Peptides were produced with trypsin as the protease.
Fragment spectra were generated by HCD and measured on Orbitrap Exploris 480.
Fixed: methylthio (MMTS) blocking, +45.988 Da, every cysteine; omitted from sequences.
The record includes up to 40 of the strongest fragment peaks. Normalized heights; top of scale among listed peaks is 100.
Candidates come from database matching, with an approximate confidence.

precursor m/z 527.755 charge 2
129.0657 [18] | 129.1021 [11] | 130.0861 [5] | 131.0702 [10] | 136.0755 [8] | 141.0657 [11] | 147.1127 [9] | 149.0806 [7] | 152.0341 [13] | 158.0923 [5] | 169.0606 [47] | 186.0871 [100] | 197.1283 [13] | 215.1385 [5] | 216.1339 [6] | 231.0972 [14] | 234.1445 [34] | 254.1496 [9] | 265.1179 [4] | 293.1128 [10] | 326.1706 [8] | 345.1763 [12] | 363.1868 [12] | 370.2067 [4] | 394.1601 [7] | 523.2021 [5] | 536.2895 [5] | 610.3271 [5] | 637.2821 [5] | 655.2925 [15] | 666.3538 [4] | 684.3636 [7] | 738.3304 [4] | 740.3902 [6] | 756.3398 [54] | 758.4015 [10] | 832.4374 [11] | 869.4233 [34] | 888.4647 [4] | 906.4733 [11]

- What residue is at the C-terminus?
  Lysine, symbol K.

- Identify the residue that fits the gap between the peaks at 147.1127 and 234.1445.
  Difference 87.0318, in line with serine (S) (residue mass 87.0320).

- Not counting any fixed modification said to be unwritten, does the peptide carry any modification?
  Modifications to report: none.

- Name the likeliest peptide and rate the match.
  GQITEYESK (secure)

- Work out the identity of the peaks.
  129.1021 y1-H2O; 130.0861 y1-NH3; 136.0755 imm(Y); 147.1127 y1; 158.0923 a2; 169.0606 b2-NH3; 186.0871 b2; 197.1283 internal IT-H2O; 215.1385 internal IT; 216.1339 y2-H2O; 231.0972 internal TE; 234.1445 y2; 265.1179 internal EY-CO; 293.1128 internal EY; 345.1763 y3-H2O; 363.1868 y3; 394.1601 internal TEY; 523.2021 internal TEYE; 637.2821 y5-H2O; 655.2925 y5; 738.3304 y6-H2O; 756.3398 y6; 869.4233 y7

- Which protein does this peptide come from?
  Malate dehydrogenase (AXG93_4905s1040, A0A176VHL4), residues 317 to 325.

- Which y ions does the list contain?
  y1, y2, y3, y5, y6 and y7.